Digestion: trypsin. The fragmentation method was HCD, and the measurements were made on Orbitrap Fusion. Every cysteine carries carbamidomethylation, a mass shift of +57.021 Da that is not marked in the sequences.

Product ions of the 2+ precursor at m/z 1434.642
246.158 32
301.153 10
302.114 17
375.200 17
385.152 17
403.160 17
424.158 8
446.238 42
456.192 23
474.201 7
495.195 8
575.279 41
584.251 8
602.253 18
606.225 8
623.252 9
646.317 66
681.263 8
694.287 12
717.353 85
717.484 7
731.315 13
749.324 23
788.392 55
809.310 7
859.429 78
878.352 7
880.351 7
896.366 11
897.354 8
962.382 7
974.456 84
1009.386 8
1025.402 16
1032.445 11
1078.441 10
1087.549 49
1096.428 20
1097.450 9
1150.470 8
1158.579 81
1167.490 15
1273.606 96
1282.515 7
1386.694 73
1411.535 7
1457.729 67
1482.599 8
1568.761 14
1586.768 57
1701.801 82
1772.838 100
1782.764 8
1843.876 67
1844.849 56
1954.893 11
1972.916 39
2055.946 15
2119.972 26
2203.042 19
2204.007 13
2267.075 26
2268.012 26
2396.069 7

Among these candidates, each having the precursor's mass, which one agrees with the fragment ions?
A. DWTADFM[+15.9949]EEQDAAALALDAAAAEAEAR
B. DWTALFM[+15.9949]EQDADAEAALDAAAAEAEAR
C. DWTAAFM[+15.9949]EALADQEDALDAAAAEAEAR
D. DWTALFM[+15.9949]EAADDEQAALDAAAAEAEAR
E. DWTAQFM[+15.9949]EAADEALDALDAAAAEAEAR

Option E. The counts of b and y ions that match are 14 for A, 14 for B, 15 for C, 14 for D and 31 for E.

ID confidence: 99%
Ions assigned: 246.158 y2 | 375.200 y3 | 446.238 y4 | 575.279 y5 | 646.317 y6 | 717.353 y7 | 788.392 y8 | 859.429 y9 | 974.456 y10 | 1087.549 y11 | 1158.579 y12 | 1273.606 y13 | 1386.694 y14 | 1457.729 y15 | 1586.768 y16 | 1701.801 y17 | 1772.838 y18 | 1843.876 y19 | 1972.916 y20 | 2119.972 y21 | 302.114 b2 | 403.160 b3 | 474.201 b4 | 602.253 b5 | 749.324 b6 | 896.366 b7 | 1025.402 b8 | 1167.490 b10 | 1282.515 b11 | 1411.535 b12 | 1482.599 b13 | 1568.761 y16-H2O | 1954.893 y20-H2O | 2055.946 y21-CH4SO | 385.152 b3-H2O | 456.192 b4-H2O | 584.251 b5-H2O | 731.315 b6-H2O | 878.352 b7-H2O | 1032.445 b9-CH4SO | 1078.441 b9-H2O | 301.153 int. TAQ | 424.158 int. FM[+15.9949]E | 495.195 int. FM[+15.9949]EA